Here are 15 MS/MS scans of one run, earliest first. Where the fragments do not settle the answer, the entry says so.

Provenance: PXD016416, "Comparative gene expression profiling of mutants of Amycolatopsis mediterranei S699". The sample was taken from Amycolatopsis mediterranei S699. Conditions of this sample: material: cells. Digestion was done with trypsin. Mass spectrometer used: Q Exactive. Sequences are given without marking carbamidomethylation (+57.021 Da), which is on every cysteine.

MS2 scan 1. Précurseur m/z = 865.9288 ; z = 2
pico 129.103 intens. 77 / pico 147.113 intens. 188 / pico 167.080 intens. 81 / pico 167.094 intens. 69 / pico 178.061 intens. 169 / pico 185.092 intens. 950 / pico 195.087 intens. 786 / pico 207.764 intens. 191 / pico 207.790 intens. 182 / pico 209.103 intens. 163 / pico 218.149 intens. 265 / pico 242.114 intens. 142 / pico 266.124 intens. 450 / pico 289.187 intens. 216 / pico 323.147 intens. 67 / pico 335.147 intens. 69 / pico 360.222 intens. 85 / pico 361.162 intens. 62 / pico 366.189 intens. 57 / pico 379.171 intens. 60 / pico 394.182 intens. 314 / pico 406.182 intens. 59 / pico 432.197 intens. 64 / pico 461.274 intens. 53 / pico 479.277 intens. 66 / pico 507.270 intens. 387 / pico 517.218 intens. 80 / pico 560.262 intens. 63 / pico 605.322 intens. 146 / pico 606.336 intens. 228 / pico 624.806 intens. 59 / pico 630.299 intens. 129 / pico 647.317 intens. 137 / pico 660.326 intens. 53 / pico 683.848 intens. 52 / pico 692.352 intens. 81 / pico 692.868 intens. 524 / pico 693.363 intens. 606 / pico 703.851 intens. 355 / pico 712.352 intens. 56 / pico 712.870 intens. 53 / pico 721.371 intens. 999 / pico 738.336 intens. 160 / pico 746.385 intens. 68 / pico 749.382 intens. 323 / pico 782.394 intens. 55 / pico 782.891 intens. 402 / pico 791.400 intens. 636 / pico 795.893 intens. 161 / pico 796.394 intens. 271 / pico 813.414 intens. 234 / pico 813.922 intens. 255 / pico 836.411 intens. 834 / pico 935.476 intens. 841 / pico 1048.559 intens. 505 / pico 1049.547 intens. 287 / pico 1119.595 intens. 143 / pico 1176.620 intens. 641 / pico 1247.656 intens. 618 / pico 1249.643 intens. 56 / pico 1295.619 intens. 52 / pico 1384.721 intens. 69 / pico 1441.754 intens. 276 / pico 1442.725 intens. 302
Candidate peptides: no confident match

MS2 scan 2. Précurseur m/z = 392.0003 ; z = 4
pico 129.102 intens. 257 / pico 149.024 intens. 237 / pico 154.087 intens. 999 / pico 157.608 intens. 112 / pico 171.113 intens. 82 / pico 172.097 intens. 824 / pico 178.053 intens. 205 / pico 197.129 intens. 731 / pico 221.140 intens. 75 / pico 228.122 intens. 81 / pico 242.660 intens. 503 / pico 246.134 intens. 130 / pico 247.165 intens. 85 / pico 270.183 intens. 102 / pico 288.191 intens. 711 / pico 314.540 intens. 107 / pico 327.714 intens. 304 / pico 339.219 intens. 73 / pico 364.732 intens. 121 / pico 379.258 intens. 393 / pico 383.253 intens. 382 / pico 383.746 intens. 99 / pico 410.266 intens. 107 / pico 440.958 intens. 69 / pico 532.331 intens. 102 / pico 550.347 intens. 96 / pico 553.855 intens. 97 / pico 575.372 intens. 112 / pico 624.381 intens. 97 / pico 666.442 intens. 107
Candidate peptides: no peptide assigned

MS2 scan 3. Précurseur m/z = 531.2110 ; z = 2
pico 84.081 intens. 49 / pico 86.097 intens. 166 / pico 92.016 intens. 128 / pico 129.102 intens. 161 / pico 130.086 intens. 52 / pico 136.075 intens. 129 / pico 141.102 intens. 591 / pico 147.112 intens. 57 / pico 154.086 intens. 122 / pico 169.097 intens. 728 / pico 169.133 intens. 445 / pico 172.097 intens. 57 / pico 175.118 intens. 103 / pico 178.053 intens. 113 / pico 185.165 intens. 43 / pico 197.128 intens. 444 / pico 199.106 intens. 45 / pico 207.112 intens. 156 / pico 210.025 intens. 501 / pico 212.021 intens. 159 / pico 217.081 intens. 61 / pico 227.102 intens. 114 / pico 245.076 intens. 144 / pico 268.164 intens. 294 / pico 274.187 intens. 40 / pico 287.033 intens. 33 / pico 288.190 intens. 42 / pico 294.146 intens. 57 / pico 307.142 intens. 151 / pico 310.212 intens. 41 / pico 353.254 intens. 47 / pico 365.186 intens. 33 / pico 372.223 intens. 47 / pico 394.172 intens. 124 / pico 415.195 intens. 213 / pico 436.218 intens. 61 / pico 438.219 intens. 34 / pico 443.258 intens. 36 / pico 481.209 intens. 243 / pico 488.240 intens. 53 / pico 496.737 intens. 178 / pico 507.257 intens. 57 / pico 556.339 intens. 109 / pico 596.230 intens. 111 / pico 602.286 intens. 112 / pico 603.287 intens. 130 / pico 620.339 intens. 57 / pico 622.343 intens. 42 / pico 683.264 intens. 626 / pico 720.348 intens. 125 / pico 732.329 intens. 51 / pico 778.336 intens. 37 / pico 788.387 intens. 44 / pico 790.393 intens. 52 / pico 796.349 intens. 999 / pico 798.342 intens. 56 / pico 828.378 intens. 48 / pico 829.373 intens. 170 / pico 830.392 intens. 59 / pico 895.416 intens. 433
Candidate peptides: none found

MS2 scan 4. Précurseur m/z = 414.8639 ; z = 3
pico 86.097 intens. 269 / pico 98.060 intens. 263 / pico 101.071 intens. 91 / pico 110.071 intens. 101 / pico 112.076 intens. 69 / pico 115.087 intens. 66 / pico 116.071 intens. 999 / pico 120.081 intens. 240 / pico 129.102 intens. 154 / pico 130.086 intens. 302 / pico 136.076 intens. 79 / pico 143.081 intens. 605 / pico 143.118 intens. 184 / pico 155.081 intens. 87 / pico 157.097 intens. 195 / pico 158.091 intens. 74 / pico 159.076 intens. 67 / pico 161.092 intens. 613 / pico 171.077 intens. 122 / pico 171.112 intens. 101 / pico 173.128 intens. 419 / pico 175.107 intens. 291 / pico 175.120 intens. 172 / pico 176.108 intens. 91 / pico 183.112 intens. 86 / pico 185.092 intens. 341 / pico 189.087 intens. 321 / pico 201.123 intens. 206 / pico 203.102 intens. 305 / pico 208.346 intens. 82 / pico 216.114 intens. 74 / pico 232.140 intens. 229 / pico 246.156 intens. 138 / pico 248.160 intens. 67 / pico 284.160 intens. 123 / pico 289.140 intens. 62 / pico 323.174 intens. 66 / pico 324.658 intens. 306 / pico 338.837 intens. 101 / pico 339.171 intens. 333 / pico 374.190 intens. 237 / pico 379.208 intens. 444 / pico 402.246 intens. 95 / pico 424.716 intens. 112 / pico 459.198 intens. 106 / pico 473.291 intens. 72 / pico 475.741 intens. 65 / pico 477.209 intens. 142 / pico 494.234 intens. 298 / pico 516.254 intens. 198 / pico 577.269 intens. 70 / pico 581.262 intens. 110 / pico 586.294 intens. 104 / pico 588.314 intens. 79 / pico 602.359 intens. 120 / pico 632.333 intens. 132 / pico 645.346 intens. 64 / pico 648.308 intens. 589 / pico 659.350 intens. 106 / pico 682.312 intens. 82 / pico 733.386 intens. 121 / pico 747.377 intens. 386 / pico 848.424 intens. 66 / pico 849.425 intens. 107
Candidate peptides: no reliable match

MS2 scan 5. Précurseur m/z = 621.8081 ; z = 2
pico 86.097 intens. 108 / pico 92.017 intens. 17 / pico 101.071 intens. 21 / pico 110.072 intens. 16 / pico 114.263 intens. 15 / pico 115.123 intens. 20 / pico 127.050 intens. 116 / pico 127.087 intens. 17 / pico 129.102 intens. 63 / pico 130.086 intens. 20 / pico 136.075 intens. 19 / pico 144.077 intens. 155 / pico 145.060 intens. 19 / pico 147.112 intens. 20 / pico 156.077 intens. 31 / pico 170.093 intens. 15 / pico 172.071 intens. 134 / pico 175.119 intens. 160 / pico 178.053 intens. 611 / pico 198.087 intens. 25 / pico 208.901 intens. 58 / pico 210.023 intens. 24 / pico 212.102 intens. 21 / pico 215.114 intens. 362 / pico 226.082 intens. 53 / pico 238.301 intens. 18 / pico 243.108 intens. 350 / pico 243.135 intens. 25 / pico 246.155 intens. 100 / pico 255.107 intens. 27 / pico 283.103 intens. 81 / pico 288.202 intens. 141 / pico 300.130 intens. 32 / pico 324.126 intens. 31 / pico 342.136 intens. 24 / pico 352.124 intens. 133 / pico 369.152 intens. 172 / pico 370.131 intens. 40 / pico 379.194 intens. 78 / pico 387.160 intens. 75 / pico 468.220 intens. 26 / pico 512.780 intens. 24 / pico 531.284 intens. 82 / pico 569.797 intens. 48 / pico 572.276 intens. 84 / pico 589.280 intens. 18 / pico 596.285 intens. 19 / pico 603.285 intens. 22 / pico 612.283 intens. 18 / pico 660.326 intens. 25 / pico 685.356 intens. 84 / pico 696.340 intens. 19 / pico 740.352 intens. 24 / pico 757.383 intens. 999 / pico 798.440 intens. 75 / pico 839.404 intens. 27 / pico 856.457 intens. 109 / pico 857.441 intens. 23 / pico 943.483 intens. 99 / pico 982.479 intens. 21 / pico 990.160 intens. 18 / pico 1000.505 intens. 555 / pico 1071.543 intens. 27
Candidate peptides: no peptide assigned

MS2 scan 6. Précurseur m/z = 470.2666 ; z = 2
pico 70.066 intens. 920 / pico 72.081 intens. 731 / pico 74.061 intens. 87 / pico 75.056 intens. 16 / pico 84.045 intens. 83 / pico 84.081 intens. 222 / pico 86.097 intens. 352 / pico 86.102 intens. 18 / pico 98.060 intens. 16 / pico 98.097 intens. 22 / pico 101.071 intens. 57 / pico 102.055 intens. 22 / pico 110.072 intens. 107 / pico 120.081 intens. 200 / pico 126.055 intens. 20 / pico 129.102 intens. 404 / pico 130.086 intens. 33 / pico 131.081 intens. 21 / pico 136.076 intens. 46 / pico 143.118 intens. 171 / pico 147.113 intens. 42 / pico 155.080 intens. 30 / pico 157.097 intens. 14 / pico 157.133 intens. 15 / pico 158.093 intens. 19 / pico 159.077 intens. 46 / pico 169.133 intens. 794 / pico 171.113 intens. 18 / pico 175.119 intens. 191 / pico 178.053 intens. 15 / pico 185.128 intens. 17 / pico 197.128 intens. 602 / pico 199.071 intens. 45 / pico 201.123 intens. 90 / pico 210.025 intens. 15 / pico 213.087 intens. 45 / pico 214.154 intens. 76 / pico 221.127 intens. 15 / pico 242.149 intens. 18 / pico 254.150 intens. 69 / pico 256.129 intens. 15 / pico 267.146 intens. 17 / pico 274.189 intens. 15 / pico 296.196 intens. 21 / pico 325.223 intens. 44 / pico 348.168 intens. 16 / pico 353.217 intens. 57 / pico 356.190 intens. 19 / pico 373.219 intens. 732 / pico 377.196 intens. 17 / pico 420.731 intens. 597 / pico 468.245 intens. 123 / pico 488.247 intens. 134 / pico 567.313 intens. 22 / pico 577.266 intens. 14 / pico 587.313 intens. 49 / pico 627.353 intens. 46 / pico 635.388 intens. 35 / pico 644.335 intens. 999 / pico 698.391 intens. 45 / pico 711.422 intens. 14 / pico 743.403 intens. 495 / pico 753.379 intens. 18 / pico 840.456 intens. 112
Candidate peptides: unidentified

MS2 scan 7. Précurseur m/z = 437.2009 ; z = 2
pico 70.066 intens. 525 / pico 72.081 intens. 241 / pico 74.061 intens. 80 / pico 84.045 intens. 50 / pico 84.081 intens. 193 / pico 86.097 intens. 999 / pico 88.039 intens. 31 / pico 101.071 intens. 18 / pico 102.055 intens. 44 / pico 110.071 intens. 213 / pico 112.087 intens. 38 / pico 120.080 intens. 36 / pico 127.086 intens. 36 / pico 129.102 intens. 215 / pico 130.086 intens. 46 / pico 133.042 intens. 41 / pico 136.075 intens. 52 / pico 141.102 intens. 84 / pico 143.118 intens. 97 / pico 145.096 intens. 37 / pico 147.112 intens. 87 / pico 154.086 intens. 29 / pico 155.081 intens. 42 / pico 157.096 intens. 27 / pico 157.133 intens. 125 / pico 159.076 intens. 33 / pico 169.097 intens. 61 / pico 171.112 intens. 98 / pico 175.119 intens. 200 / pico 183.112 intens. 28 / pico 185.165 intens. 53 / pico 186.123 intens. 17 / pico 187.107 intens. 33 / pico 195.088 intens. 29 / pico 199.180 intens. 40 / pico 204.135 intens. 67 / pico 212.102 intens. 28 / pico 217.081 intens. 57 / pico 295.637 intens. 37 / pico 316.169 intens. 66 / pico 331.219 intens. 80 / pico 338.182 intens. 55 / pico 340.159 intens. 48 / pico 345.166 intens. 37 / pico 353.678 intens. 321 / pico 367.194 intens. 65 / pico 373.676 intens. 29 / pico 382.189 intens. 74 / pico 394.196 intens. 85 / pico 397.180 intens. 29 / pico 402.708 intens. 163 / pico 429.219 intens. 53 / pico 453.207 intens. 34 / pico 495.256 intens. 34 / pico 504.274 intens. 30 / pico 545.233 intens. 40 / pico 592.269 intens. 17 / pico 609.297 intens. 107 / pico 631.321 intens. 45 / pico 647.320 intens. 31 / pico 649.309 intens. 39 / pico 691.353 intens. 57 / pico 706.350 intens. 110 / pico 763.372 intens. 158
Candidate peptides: no confident match

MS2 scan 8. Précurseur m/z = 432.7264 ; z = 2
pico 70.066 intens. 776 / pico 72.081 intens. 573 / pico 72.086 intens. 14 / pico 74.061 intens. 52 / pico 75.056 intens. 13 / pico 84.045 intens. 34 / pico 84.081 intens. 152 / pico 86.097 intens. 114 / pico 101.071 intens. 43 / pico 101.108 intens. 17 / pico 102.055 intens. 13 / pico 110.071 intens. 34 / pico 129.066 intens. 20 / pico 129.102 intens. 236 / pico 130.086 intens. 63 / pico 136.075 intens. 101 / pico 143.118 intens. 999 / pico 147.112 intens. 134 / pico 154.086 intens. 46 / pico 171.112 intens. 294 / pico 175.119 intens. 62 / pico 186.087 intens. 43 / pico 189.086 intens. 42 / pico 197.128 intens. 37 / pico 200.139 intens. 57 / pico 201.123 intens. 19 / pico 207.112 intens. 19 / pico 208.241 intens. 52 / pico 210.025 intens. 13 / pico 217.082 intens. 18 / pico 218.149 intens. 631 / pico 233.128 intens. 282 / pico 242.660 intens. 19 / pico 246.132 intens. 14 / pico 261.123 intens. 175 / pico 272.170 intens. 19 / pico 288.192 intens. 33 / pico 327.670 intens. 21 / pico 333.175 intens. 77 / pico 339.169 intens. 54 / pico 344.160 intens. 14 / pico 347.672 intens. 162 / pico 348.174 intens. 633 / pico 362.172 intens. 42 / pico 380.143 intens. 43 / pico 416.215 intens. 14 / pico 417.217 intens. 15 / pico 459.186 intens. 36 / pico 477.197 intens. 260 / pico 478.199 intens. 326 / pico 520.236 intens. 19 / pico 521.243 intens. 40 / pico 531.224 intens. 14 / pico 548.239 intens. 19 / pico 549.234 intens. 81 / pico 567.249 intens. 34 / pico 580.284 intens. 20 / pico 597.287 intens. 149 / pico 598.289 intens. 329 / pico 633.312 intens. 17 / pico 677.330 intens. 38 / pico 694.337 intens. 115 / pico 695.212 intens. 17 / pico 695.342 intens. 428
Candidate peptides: {"AVPYTDAK": "80%", "anything else": "20%"}
Peaks accounted for: 70.066 (immonium P), 72.081 (immonium V), 74.061 (immonium T), 84.081 (immonium K-NH3), 101.108 (immonium K), 129.102 (y1-H2O), 130.086 (y1-NH3), 136.075 (immonium Y), 143.118 (a2), 147.112 (y1), 171.112 (b2), 189.086 (internal TD-CO), 197.128 (internal VP), 200.139 (y2-H2O), 201.123 (y2-NH3), 217.082 (internal TD), 218.149 (y2), 233.128 (internal PY-CO), 261.123 (internal PY), 333.175 (y3), 344.160 (internal PYT-H2O), 347.672 (y6(2+)), 362.172 (internal PYT), 380.143 (internal YTD), 416.215 (y4-H2O), 477.197 (internal PYTD), 597.287 (y5), 694.337 (y6)

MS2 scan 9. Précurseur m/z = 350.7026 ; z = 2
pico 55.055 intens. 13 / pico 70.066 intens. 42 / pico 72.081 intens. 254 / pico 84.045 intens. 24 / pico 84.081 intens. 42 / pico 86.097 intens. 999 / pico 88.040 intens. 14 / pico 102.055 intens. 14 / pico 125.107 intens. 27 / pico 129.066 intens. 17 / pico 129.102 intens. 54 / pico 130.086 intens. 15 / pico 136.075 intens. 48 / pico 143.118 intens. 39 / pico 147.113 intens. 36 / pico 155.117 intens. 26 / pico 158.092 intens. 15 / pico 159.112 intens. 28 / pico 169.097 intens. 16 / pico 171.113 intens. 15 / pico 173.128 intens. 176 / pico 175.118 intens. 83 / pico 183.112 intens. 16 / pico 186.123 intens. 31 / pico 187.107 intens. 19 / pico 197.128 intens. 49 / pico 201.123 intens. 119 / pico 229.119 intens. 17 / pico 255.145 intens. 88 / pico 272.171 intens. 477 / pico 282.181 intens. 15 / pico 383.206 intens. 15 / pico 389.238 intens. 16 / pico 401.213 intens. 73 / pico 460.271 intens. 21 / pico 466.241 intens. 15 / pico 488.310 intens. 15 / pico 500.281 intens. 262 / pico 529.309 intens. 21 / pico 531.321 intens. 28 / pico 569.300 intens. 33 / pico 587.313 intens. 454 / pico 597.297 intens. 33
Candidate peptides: not identified

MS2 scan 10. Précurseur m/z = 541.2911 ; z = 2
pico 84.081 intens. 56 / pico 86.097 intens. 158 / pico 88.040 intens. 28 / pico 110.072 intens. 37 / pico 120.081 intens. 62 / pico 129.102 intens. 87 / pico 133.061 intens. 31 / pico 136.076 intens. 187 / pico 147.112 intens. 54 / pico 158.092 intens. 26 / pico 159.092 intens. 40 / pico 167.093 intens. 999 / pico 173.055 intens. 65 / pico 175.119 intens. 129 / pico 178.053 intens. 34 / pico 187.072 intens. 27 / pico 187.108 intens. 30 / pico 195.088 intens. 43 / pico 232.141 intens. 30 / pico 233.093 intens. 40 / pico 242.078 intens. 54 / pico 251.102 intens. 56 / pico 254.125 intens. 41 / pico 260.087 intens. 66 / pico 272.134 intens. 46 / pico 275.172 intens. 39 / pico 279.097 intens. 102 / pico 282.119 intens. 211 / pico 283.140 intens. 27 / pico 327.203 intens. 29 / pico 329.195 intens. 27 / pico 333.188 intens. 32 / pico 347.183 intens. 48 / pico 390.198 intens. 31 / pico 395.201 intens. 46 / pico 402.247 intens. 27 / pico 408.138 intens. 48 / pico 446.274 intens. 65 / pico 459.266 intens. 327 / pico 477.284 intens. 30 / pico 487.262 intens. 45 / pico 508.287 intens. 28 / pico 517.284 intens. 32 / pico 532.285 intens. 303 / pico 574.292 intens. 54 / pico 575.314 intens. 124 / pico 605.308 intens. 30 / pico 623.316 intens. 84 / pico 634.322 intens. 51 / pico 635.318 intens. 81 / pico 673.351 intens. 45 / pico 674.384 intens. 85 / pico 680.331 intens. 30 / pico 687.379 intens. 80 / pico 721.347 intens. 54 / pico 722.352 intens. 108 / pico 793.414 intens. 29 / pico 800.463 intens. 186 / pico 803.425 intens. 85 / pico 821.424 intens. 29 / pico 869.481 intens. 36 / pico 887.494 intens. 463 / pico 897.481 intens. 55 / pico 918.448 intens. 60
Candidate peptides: unidentified
A peptide near this m/z would explain some peaks: DGSVSPFDAGK/2 at m/z 540.25, with 147.112 (y1), 173.055 (b2), 260.087 (b3), 275.172 (y3), 390.198 (y4), 634.322 (y6), 721.347 (y7)

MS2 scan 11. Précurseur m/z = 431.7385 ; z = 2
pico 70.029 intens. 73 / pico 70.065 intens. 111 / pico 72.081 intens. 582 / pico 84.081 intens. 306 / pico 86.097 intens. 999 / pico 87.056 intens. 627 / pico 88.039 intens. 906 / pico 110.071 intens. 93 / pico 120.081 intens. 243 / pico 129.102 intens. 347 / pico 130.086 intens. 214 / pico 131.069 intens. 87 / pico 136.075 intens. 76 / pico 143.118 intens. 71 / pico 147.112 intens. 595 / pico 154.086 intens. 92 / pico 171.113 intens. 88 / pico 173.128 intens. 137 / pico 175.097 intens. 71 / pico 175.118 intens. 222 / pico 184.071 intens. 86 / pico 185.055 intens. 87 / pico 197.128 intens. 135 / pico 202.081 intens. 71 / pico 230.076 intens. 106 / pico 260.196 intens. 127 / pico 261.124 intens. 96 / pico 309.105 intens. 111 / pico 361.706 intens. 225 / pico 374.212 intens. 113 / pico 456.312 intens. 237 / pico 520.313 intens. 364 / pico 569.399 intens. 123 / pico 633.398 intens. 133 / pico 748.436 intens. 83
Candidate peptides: no reliable match

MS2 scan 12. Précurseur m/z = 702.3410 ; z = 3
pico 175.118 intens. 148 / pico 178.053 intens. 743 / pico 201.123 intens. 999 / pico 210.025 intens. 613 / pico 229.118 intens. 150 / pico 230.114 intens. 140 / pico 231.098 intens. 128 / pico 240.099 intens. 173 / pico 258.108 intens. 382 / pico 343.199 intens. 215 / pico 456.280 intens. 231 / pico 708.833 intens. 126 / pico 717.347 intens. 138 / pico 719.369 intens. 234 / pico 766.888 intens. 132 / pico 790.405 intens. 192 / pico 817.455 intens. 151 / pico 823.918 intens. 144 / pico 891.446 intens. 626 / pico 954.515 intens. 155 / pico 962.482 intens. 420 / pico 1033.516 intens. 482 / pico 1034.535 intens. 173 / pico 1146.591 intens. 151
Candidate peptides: {"DLTENVNFM[+15.9949]AHNLTSQVR": "90%"}
PTMs: oxidation on M9
Calculated monoisotopic mass: 2104.0008 Da
Matched intensity: 33%
Species: Amycolatopsis mediterranei
Peaks accounted for: 175.118 (y1), 201.123 (a2), 229.118 (b2), 343.199 (y6-H2O(2+)), 708.833 (y12-NH3(2+)), 717.347 (y12(2+)), 766.888 (y13(2+)), 817.455 (y7), 823.918 (y14(2+)), 954.515 (y8)

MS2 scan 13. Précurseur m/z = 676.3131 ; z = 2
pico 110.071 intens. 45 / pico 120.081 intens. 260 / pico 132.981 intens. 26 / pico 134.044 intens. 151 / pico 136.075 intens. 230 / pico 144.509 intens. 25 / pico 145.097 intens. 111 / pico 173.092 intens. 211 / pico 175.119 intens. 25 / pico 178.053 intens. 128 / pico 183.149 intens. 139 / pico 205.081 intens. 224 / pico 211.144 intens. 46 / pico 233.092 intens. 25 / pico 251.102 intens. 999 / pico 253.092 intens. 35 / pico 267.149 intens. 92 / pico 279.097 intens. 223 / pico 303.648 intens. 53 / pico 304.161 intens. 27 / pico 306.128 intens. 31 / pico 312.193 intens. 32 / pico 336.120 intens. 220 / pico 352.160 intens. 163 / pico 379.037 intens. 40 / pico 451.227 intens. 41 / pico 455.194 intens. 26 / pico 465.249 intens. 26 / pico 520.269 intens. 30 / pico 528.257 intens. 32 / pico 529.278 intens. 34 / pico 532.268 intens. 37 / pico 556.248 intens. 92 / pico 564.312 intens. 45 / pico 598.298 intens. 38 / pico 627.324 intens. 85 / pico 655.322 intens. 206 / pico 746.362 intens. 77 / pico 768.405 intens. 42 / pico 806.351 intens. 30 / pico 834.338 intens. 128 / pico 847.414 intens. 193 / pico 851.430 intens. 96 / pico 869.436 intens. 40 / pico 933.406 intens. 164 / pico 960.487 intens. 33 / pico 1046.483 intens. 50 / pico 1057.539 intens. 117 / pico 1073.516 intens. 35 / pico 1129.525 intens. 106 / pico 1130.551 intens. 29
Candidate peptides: not identified

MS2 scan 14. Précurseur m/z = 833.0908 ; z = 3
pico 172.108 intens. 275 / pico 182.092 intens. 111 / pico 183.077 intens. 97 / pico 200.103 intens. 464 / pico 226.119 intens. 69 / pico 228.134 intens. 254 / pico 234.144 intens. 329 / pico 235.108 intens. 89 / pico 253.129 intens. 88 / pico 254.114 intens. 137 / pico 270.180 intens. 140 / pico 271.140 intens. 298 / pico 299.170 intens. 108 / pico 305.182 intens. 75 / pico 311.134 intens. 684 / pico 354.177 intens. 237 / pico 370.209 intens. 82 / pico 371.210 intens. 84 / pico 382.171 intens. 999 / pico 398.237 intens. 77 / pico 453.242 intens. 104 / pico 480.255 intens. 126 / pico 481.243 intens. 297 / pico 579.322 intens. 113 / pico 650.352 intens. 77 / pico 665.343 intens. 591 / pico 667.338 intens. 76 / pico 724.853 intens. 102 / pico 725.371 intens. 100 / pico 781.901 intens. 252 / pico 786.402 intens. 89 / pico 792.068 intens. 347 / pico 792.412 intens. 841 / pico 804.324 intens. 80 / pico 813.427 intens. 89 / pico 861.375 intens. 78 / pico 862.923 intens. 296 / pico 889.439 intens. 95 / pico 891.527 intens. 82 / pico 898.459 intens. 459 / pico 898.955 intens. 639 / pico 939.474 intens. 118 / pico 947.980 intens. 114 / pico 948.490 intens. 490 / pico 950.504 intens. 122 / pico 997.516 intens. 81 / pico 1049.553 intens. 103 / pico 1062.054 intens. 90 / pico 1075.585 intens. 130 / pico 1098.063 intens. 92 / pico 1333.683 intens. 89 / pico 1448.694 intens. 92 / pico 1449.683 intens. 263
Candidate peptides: no reliable match

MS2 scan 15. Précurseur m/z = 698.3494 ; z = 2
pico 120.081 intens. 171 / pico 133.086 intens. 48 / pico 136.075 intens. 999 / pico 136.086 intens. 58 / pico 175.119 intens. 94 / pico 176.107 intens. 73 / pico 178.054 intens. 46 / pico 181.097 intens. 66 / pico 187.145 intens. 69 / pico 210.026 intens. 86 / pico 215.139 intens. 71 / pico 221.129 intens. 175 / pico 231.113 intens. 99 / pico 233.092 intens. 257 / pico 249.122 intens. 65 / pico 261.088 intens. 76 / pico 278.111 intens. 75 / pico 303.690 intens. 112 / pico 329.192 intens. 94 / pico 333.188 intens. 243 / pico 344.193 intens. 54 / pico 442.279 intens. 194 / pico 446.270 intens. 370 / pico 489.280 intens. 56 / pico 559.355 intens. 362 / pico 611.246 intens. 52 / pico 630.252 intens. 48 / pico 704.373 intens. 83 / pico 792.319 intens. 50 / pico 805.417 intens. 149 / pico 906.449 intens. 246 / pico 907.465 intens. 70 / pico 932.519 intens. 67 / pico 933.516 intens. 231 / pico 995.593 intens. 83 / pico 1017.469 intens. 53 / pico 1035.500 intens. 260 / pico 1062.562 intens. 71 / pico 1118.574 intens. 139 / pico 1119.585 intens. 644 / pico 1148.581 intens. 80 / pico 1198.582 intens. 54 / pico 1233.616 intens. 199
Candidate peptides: no confident match